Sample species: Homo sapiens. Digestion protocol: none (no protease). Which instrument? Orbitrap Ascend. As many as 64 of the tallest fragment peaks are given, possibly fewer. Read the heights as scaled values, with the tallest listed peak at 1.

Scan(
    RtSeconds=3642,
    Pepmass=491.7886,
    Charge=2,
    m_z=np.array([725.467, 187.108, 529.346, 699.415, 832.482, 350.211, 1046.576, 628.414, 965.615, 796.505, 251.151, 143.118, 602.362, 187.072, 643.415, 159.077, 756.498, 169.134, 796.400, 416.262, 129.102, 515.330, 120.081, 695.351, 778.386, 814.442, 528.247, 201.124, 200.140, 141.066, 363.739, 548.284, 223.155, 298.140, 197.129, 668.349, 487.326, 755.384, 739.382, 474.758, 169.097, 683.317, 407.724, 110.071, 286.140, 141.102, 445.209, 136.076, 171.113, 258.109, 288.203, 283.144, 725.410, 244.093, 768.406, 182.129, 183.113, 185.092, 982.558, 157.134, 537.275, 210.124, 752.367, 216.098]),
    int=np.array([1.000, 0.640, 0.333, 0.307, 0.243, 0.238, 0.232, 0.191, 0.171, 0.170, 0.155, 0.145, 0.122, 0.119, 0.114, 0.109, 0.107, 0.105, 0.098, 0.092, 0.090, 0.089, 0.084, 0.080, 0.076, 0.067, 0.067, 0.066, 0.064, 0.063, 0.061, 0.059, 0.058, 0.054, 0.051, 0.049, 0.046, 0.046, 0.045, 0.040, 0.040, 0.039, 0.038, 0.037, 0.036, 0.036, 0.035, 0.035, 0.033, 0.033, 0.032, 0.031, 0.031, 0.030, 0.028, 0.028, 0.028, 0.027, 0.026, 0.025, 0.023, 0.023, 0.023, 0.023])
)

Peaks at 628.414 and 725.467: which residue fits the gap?
A difference of 97.053 is observed; it matches proline (P), residue mass 97.053.

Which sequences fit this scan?
GEAPVIQRL (prob. 99%)

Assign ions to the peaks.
{"y6": 725.467, "y4": 529.346, "y5": 628.414, "y7": 796.505, "b2": 187.072, "a2": 159.077, "y3": 416.262, "internal-EAP": 298.140, "b3": 258.109, "y2": 288.203}